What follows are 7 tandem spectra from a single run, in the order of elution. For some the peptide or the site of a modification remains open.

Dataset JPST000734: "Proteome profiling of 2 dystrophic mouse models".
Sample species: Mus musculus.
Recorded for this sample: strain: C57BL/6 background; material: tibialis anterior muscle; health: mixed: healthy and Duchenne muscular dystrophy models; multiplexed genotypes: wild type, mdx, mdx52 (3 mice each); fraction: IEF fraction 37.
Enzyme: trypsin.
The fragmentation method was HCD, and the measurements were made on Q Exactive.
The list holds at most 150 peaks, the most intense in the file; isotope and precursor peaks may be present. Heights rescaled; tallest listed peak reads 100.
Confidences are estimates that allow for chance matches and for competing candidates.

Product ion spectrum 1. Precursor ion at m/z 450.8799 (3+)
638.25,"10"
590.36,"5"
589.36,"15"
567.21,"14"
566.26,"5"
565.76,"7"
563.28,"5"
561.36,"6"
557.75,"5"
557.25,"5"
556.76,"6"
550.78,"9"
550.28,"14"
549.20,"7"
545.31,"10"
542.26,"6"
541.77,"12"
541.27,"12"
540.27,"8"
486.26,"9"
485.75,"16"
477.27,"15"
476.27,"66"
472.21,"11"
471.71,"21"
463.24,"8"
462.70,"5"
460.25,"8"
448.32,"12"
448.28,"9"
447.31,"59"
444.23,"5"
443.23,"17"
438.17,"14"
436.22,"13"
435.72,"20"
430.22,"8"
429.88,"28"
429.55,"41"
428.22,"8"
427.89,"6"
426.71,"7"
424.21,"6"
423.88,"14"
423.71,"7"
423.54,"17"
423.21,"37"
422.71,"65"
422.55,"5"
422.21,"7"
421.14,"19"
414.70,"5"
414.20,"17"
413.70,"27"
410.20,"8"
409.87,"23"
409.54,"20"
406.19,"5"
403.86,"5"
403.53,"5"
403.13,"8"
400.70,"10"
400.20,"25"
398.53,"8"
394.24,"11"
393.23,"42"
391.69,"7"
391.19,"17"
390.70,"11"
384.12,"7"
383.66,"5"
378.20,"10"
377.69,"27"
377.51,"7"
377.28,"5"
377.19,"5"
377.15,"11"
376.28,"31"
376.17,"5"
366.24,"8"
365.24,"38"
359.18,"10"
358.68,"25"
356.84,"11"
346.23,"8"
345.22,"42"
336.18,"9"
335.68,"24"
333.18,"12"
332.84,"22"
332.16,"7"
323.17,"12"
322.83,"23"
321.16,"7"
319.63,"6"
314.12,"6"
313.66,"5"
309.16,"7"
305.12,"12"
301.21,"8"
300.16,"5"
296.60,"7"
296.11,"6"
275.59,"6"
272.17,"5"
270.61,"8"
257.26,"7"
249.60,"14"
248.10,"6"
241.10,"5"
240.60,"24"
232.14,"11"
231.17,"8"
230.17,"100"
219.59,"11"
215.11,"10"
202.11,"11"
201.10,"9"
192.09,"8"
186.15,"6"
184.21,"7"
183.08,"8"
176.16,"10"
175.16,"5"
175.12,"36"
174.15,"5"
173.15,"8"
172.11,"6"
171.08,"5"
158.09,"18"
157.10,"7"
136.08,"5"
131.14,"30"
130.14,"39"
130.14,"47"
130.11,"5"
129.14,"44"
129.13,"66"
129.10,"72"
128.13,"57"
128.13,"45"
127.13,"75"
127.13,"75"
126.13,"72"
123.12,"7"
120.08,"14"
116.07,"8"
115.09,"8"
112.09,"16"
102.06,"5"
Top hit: [TMT6plex]-YM[Oxidation]IAEDLGR + a calcium ion in place of two protons (+37.947 Da) (site open)
Posterior probability: 0.90
Other candidates: none
Fragment assignments:
imm. E 102.06
imm. R-NH3 112.09
tag reporter 126.13
tag reporter 127.13
tag reporter 127.13
tag reporter 128.13
tag reporter 128.13
tag reporter 129.13
tag reporter 129.14
tag reporter 130.14
tag reporter 130.14
tag reporter 131.14
imm. Y 136.08
y1-NH3 158.09
y1 175.12
y2-NH3 215.11
intact tag 230.17
intact tag 13C 231.17
y2 232.14
y4-H2O++ 240.60
y4-H2O++ 13C 241.10
y4++ 249.60
y5-H2O++ 305.12
y5++ 314.12
y3 345.22
y3 13C 346.23
a1 365.24
a1 13C 366.24
b1 393.23
b1 13C 394.24
y7++ 406.19
precursor-CH4SO+++ 429.55
precursor-CH4SO+++ 13C 429.88
precursor-CH4SO+++ 13C2 430.22
b2-CH4SO 476.27
b2-CH4SO 13C 477.27
b2 540.27
b3-CH4SO 589.36
b3-CH4SO 13C 590.36

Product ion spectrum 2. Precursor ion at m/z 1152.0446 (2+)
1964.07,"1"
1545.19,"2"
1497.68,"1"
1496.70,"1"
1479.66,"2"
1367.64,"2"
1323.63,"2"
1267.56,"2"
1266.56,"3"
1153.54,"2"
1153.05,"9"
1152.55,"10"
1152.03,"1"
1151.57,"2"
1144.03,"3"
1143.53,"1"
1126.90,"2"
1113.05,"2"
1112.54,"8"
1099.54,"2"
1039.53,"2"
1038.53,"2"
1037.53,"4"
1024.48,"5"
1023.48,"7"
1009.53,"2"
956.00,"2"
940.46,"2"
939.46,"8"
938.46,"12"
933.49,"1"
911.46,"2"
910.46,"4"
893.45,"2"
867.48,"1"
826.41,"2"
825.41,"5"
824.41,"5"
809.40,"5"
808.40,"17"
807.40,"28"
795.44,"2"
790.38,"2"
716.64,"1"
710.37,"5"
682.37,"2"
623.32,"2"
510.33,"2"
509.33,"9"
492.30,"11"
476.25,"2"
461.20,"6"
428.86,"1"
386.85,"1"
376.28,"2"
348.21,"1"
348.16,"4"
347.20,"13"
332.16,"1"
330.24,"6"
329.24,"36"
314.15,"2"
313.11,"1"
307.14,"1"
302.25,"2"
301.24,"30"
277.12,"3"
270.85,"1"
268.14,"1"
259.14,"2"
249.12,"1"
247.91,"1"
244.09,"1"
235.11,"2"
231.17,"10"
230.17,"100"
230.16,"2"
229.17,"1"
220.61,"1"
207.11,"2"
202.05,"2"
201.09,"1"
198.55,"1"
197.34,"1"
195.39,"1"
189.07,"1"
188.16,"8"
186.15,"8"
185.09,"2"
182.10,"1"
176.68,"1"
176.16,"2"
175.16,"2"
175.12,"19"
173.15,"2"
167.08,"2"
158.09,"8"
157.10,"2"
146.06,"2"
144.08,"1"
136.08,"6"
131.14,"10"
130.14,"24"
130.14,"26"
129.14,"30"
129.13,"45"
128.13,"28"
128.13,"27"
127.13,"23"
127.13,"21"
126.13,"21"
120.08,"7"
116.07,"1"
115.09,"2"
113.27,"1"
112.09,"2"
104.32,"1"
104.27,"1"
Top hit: [TMT6plex]-VYW[Dioxidation]NNVNESEPSFEATR
Posterior probability: 0.90
Other candidates: none
Fragment assignments:
imm. R-NH3 112.09
imm. F 120.08
tag reporter 126.13
tag reporter 127.13
tag reporter 127.13
tag reporter 128.13
tag reporter 128.13
tag reporter 129.13
tag reporter 129.14
tag reporter 130.14
tag reporter 130.14
tag reporter 131.14
imm. Y 136.08
int PS-CO 157.10
y1-NH3 158.09
int PS-H2O 167.08
y1 175.12
int PS 185.09
int EA 201.09
int SF-CO 207.11
intact tag 230.17
intact tag 13C 231.17
int SF 235.11
int NE 244.09
int FE-CO 249.12
y2-NH3 259.14
int FE 277.12
a1 301.24
a1 13C 302.25
int PSF-H2O 314.15
b1 329.24
b1 13C 330.24
int PSF 332.16
y3 347.20
int FEA 348.16
y3 13C 348.21
int EPSF 461.20
y4 476.25
b2 492.30
y5 623.32
a3 682.37
b3 710.37
y7-NH3 790.38
y7 807.40
y7 13C 808.40
y7 13C2 809.40
b4 824.41
b4 13C 825.41
a5 910.46
a5 13C 911.46
b5 938.46
b5 13C 939.46
b5 13C2 940.46
a6 1009.53
y9 1023.48
y9 13C 1024.48
b6 1037.53
b6 13C 1038.53
b6 13C2 1039.53
precursor-NH3++ 1143.53
precursor-NH3++ 13C 1144.03
y11 1266.56
y11 13C 1267.56
b9 1367.64
b10 1496.70

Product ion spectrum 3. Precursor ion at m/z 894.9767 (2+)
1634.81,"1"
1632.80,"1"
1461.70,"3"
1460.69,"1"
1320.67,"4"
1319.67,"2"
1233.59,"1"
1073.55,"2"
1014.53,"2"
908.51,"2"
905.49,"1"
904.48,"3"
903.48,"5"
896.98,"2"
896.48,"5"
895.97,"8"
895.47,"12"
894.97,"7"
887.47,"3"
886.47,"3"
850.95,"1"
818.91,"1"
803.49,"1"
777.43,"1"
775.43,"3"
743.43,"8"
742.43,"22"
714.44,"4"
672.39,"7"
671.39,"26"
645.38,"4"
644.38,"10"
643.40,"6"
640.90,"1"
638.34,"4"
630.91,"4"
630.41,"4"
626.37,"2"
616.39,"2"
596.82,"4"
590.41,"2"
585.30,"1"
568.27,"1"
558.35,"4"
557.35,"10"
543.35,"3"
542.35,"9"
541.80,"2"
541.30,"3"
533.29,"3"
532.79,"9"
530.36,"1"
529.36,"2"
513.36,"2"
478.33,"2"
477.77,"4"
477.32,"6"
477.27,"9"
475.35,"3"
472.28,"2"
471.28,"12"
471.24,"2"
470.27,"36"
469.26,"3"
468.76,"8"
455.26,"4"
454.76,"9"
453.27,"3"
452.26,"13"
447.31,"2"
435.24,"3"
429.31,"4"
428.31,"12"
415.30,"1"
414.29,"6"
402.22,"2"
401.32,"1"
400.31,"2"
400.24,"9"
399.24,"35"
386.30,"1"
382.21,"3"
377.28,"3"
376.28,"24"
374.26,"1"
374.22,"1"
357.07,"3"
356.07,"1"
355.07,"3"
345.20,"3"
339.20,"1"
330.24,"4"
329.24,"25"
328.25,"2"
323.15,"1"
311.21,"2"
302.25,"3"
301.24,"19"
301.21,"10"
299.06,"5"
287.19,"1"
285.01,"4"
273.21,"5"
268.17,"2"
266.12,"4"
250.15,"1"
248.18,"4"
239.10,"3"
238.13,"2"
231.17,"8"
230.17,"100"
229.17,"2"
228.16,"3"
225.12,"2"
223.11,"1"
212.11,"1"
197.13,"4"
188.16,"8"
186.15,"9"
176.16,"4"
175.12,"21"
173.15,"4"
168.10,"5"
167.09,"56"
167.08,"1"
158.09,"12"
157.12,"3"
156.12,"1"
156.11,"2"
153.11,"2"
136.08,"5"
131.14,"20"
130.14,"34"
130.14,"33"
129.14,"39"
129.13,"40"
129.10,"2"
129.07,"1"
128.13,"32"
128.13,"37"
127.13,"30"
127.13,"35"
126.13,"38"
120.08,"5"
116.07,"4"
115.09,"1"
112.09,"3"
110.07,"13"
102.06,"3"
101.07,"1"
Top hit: [TMT6plex]-VVESMQSTLDAE[Dehydrated]IR
Posterior probability: 0.90
Other candidates: none
Fragment assignments:
imm. Q 101.07
imm. E 102.06
imm. R-NH3 112.09
tag reporter 126.13
tag reporter 127.13
tag reporter 127.13
tag reporter 128.13
tag reporter 128.13
tag reporter 129.13
tag reporter 129.14
tag reporter 130.14
tag reporter 130.14
tag reporter 131.14
y1-NH3 158.09
y1 175.12
intact tag 230.17
intact tag 13C 231.17
a1 301.24
a1 13C 302.25
b1 329.24
b1 13C 330.24
y3-NH3 382.21
y3 399.24
y3 13C 400.24
a2 400.31
b2 428.31
b2 13C 429.31
y4-H2O 452.26
y4-H2O 13C 453.27
y4 470.27
y4 13C 471.28
y4 13C2 472.28
a3 529.36
b3 557.35
b3 13C 558.35
y5-NH3 568.27
y5 585.30
a4 616.39
b4-H2O 626.37
b4 644.38
b4 13C 645.38
b5 775.43
y8 886.47
y8 13C 887.47
precursor++ 894.97
precursor++ 13C 895.47
b6 903.48
b6 13C 904.48
b6 13C2 905.49
y9 1014.53
b8-H2O 1073.55
b10 1319.67

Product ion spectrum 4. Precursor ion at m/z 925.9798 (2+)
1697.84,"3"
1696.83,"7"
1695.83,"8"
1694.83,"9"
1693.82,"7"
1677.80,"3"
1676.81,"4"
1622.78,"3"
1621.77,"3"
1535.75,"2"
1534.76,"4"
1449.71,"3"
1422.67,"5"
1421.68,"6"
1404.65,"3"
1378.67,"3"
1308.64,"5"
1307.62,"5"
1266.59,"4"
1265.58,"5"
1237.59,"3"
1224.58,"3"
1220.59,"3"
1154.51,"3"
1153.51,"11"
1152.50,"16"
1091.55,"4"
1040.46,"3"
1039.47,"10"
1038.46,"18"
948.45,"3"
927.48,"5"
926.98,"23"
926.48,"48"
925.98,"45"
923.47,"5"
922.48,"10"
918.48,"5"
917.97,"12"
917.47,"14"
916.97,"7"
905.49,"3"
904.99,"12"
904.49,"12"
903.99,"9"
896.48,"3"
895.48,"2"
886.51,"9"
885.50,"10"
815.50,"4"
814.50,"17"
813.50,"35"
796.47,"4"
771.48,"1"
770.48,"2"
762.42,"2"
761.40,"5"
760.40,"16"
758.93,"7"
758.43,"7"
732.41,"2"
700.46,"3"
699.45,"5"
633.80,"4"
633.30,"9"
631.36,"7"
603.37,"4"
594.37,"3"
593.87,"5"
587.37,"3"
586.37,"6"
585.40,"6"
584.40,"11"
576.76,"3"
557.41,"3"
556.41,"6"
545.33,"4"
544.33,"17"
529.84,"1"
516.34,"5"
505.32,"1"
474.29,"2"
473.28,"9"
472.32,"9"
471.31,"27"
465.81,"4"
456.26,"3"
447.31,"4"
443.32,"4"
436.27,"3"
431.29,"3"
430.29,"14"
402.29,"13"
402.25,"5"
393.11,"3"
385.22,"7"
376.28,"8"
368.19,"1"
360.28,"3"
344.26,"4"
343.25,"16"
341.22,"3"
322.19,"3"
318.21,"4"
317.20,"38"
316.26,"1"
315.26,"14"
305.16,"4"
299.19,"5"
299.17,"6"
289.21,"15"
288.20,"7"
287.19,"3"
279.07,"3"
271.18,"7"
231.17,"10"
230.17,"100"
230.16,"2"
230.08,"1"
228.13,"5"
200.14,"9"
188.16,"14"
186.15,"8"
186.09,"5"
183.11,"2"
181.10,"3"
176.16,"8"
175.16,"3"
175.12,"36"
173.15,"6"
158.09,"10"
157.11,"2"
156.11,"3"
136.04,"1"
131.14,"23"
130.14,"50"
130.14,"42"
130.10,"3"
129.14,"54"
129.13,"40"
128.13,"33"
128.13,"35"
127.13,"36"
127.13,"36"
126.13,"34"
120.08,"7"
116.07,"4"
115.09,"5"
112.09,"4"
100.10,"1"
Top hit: [TMT6plex]-SLNSEM[Dioxidation]DNILANLR
Posterior probability: 0.90
Other candidates: none
Fragment assignments:
imm. R-NH3 112.09
tag reporter 126.13
tag reporter 127.13
tag reporter 127.13
tag reporter 128.13
tag reporter 128.13
tag reporter 129.13
tag reporter 129.14
tag reporter 130.14
tag reporter 130.14
tag reporter 131.14
y1-H2O 157.11
y1-NH3 158.09
y1 175.12
int AN 186.09
int LN-CO 200.14
int LN 228.13
int DN 230.08
intact tag 230.17
intact tag 13C 231.17
y2-NH3 271.18
int M[Dioxidation]D 279.07
y2 288.20
a1 289.21
int LAN 299.17
b1 317.20
b1 13C 318.21
int NIL 341.22
y3-NH3 385.22
int M[Dioxidation]DN 393.11
y3 402.25
a2 402.29
b2 430.29
b2 13C 431.29
y4-NH3 456.26
y4 473.28
y4 13C 474.29
a3 516.34
b3 544.33
b3 13C 545.33
y5 586.37
y5 13C 587.37
a4 603.37
b4 631.36
y6 699.45
y6 13C 700.46
a5 732.41
b5 760.40
b5 13C 761.40
y7-NH3 796.47
y7 813.50
y7 13C 814.50
y7 13C2 815.50
precursor-H2O++ 916.97
precursor-NH3++ 917.47
precursor-NH3++ 13C 917.97
precursor-NH3++ 13C2 918.48
precursor++ 925.98
precursor++ 13C 926.48
precursor++ 13C2 926.98
precursor++ 13C3 927.48
b7 1038.46
b7 13C 1039.47
b7 13C2 1040.46
y9 1091.55
b8 1152.50
b8 13C 1153.51
b8 13C2 1154.51
y10 1220.59
a9 1237.59
b9 1265.58
b9 13C 1266.59
y11 1307.62
b10 1378.67
y12-NH3 1404.65
y12 1421.68
y12 13C 1422.67
b11 1449.71
y13 1534.76
y13 13C 1535.75

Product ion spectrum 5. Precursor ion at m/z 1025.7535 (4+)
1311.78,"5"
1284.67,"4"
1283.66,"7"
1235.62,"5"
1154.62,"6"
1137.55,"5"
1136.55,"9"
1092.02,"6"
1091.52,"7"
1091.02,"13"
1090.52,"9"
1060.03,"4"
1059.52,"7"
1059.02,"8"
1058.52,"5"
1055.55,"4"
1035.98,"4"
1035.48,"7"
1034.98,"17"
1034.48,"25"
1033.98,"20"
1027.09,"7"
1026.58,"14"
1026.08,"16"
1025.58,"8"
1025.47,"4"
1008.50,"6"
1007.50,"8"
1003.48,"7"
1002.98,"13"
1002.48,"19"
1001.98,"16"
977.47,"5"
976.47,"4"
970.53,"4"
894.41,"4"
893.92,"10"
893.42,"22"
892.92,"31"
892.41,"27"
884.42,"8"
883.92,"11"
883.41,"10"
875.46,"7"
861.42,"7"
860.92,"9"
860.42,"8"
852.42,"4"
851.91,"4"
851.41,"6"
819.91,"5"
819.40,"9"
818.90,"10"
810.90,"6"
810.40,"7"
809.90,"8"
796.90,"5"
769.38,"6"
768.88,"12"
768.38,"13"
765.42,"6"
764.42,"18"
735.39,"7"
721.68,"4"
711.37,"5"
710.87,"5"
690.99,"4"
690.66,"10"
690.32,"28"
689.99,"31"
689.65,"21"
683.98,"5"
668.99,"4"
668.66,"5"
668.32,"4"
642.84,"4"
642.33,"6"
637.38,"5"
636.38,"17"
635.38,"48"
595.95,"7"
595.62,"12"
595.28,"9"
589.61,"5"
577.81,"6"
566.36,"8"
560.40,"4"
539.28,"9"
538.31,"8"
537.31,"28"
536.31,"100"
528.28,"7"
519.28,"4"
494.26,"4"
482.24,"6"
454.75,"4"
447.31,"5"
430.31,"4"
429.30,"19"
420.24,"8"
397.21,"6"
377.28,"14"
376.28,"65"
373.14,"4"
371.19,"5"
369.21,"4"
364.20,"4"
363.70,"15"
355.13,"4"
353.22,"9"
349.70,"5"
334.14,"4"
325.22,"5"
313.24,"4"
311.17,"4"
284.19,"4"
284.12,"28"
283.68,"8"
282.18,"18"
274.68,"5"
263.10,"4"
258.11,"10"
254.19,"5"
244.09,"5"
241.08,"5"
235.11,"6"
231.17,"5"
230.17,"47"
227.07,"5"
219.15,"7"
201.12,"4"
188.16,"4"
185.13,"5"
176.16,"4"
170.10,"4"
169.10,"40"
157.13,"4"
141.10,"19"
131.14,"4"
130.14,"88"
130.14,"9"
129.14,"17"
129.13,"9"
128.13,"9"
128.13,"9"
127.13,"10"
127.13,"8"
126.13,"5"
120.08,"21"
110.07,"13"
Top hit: [TMT6plex]-KAHC[Carbamidomethyl]LSEVEHDTM[Oxidation]PADLPAIAADFVEDQEVC[Carbamidomethyl]K[TMT6plex]
Posterior probability: 0.99
Other candidates: none
Fragment assignments:
imm. H 110.07
imm. F 120.08
tag reporter 126.13
tag reporter 127.13
tag reporter 127.13
tag reporter 128.13
tag reporter 128.13
tag reporter 129.13
tag reporter 129.14
tag reporter 130.14
tag reporter 130.14
tag reporter 131.14
int PA-CO 141.10
int AI-CO 157.13
int PA 169.10
int PA 13C 170.10
int AI 185.13
int LS 201.12
intact tag 230.17
intact tag 13C 231.17
int DF-CO 235.11
int DQ 244.09
int QE 258.11
int DF 263.10
b3-H2O++ 274.68
int LPA 282.18
b3++ 283.68
int PAD 284.12
b3++ 13C 284.19
int ADF 334.14
int PAIA 353.22
int EDQ-H2O 355.13
b4++ 363.70
b4++ 13C 364.20
int IAAD 371.19
int EDQ 373.14
y1 376.28
y1 13C 377.28
int PADL 397.21
b5++ 420.24
b2 429.30
b2 13C 430.31
b6-H2O++ 454.75
int PADLP 494.26
y2-NH3 519.28
b7++ 528.28
y2 536.31
y2 13C 537.31
int PAIAAD 539.28
b3 566.36
b8++ 577.81
b13+++ 595.28
b13+++ 13C 595.62
b13+++ 13C2 595.95
y3 635.38
y3 13C 636.38
y3 13C2 637.38
b9++ 642.33
b9++ 13C 642.84
b16+++ 689.65
b16+++ 13C 689.99
b16+++ 13C2 690.32
b16+++ 13C3 690.66
b10++ 710.87
b10++ 13C 711.37
y4 764.42
y4 13C 765.42
b11++ 768.38
b11++ 13C 768.88
b11++ 13C2 769.38
b12-H2O++ 809.90
b12-H2O++ 13C 810.40
b12-H2O++ 13C2 810.90
b12++ 818.90
b12++ 13C 819.40
b12++ 13C2 819.91
y5-NH3 875.46
b13-H2O++ 883.41
b13-H2O++ 13C 883.92
y29++++ 884.42
b13++ 892.41
b13++ 13C 892.92
b13++ 13C2 893.42
b13++ 13C3 893.92
b15++ 976.47
y6 1007.50
y6 13C 1008.50
b16++ 1033.98
b16++ 13C 1034.48
b16++ 13C2 1034.98
b16++ 13C3 1035.48
b7 1055.55
b17++ 1090.52
b17++ 13C 1091.02
b17++ 13C2 1091.52
b17++ 13C3 1092.02
y7 1136.55
y7 13C 1137.55
b8 1154.62
y8 1235.62
b9 1283.66
b9 13C 1284.67

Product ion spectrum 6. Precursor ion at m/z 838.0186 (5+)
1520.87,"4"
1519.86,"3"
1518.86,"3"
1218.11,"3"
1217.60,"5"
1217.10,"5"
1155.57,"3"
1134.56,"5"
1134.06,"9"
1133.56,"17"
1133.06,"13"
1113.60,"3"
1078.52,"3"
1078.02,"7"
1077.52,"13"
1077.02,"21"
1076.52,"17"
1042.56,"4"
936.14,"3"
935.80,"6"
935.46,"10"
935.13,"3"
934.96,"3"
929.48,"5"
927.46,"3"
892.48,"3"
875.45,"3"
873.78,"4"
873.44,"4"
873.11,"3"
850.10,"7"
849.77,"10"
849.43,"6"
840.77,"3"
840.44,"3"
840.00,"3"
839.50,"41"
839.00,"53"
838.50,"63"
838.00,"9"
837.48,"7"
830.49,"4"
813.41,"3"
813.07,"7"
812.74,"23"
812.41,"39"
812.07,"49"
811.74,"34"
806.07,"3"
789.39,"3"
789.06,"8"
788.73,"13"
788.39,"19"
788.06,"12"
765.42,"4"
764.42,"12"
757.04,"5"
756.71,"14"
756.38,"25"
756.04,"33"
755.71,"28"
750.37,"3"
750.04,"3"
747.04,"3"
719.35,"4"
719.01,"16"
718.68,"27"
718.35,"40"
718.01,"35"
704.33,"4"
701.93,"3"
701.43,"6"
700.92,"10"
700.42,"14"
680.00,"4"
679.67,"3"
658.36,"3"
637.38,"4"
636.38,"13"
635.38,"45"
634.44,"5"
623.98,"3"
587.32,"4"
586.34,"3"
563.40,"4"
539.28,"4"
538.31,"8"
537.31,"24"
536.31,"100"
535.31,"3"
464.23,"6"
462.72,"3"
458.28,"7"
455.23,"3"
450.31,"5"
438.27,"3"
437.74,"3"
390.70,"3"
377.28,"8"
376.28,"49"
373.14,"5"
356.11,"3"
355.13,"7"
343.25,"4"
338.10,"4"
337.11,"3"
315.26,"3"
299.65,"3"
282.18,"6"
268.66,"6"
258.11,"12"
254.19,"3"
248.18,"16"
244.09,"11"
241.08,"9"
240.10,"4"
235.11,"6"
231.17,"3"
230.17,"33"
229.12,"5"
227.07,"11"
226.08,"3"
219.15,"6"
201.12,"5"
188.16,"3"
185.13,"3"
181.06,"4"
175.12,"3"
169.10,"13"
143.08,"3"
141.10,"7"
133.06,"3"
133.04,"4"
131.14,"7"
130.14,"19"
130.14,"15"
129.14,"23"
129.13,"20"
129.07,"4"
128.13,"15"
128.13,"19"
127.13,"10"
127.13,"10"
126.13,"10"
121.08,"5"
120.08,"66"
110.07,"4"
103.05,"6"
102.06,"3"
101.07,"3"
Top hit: [TMT6plex]-K[Succinyl]AHC[Carbamidomethyl]LSEVEHDTMPADLPAIAADFVEDQEVC[Carbamidomethyl]K[TMT6plex] isolated at M+2
Posterior probability: 0.40
Other candidates: none
Fragment assignments:
imm. Q 101.07
imm. E 102.06
imm. H 110.07
imm. F 120.08
imm. F 13C 121.08
tag reporter 126.13
tag reporter 127.13
tag reporter 127.13
tag reporter 128.13
tag reporter 128.13
tag reporter 129.13
tag reporter 129.14
tag reporter 130.14
tag reporter 130.14
tag reporter 131.14
imm. C(cam) 133.04
intact tag 230.17
intact tag 13C 231.17
int AAD 258.11
y2++ 268.66
int LPA 282.18
int EDQ-H2O 355.13
int EDQ 373.14
y1 376.28
y1 13C 377.28
y5-H2O++ 437.74
b1 458.28
y2 536.31
y2 13C 537.31
int PAIAAD 539.28
y3 635.38
y3 13C 636.38
y3 13C2 637.38
y4 764.42
y4 13C 765.42
y5-NH3 875.45
y5 892.48
b7 1155.57

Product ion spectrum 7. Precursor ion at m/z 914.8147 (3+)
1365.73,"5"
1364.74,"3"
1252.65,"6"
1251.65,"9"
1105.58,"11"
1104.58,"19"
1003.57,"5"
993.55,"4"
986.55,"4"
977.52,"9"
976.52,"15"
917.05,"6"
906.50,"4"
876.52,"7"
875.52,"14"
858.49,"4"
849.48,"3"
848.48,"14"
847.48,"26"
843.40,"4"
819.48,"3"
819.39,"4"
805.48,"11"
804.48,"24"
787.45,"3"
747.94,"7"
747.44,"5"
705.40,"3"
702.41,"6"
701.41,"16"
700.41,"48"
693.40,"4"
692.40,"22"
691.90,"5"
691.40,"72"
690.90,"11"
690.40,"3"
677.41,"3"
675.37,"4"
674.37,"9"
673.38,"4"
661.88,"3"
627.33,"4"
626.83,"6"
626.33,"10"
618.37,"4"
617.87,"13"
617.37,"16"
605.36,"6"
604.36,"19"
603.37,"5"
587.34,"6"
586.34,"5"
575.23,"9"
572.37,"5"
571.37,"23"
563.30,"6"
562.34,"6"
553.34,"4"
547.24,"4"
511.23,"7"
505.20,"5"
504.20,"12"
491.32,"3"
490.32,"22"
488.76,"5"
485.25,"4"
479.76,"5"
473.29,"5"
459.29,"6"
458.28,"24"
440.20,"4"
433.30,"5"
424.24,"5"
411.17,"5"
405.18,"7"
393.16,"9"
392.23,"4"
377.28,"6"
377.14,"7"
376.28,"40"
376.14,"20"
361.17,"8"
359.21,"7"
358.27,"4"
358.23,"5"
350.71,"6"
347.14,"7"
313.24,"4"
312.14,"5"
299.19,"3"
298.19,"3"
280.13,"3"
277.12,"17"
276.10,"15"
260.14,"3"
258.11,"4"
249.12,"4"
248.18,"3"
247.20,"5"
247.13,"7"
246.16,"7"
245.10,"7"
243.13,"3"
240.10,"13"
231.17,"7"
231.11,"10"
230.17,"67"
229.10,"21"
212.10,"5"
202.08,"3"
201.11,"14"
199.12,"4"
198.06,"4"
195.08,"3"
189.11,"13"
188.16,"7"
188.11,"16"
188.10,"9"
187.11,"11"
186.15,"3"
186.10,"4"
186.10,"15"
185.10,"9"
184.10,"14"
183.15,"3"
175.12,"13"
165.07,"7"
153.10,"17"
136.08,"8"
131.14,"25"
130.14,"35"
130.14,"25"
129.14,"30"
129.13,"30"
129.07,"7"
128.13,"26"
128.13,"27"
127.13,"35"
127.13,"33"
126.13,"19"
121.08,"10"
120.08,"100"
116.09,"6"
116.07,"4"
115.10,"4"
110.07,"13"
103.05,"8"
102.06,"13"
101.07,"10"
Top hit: [TMT6plex]-K[Succinyl]IEFEQFLPMM[Oxidation]QAISNNK[TMT6plex]
Posterior probability: 0.50
Other candidates: [TMT6plex]-K[Succinyl]IEFEQFLPM[Oxidation]MQAISNNK[TMT6plex], 0.35; [TMT6plex]-K[Succinyl]IEFEQFLP[Oxidation]MMQAISNNK[TMT6plex], 0.05
The fragments leave the site open.
Fragment assignments, taking the likeliest candidate:
imm. Q 101.07
imm. E 102.06
imm. F 120.08
imm. F 13C 121.08
tag reporter 126.13
tag reporter 127.13
tag reporter 127.13
tag reporter 128.13
tag reporter 128.13
tag reporter 129.13
tag reporter 129.14
tag reporter 130.14
tag reporter 130.14
tag reporter 131.14
int PM-CO 201.11
int SN 202.08
int PM 229.10
intact tag 230.17
intact tag 13C 231.17
int EQ-H2O 240.10
int IE 243.13
int EF-CO 249.12
int EQ 258.11
int M[Oxidation]Q 276.10
int EF 277.12
int M[Oxidation]QA 347.14
b3++ 350.71
y1-H2O 358.27
int PMM[Oxidation] 376.14
y1 376.28
int PMM[Oxidation] 13C 377.14
y1 13C 377.28
int FEQ 405.18
b4++ 424.24
b1 458.28
b1 13C 459.29
y2-NH3 473.29
b5-H2O++ 479.76
b5++ 488.76
y2 490.32
y2 13C 491.32
int PMM[Oxidation]Q 504.20
int PMM[Oxidation]Q 13C 505.20
b2 571.37
b2 13C 572.37
int PMM[Oxidation]QA 575.23
y3-NH3 587.34
y3 604.36
y3 13C 605.36
b7++ 626.33
b7++ 13C 626.83
b7++ 13C2 627.33
y4-NH3 674.37
y4-NH3 13C 675.37
y4 691.40
y4 13C 692.40
y4 13C2 693.40
b3 700.41
b3 13C 701.41
b3 13C2 702.41
y5-NH3 787.45
y5 804.48
y5 13C 805.48
a4 819.48
b4 847.48
b4 13C 848.48
b4 13C2 849.48
y6-NH3 858.49
y6 875.52
y6 13C 876.52
b5 976.52
b5 13C 977.52
y7-NH3 986.55
y7 1003.57
b6 1104.58
b6 13C 1105.58
b7 1251.65
b7 13C 1252.65
b8 1364.74
b8 13C 1365.73